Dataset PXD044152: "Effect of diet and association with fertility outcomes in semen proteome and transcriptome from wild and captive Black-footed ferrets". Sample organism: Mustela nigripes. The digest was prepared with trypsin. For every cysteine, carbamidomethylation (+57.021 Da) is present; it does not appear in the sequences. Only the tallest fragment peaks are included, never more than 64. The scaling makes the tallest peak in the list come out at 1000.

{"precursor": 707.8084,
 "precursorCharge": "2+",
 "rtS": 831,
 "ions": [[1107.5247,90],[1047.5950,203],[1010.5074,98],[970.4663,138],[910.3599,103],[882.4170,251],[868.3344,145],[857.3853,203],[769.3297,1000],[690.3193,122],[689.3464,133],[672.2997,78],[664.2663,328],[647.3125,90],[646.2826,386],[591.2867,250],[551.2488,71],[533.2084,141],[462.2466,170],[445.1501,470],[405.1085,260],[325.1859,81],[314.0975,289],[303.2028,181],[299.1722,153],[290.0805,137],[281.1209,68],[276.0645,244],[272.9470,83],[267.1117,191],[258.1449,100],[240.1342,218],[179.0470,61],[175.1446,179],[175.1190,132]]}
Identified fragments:
- 179.0470: y1 +C
- 445.1501: y3 +HE
- 769.3297: y6 +PNI
- 882.4170: y7 +I
- 1010.5074: y8 +K
- 276.0645: b2 +DC
- 405.1085: b3 +E
- 533.2084: b4 +K
- 646.2826: b5 +I
- 857.3853: b7 +PN
- 970.4663: b8 +I
- 1107.5247: b9 +H
- 290.0805: y2-H2O
- 240.1342: int(EK-H2O)
- 258.1449: int(EK)
- 325.1859: int(IPN)
- 462.2466: int(PNIH)
- 591.2867: int(PNIHE)
Top candidate: DCEKIPNIHEC
Conf.: 99%
Chemical formula: C57H91N17O21S2; Calculated monoisotopic mass: 1413.6017 Da; Precursor error: +0.4 ppm; Intensity explained: 63%; Bonds covered: 8 of 10; Peptide ends: one end was not made by the enzyme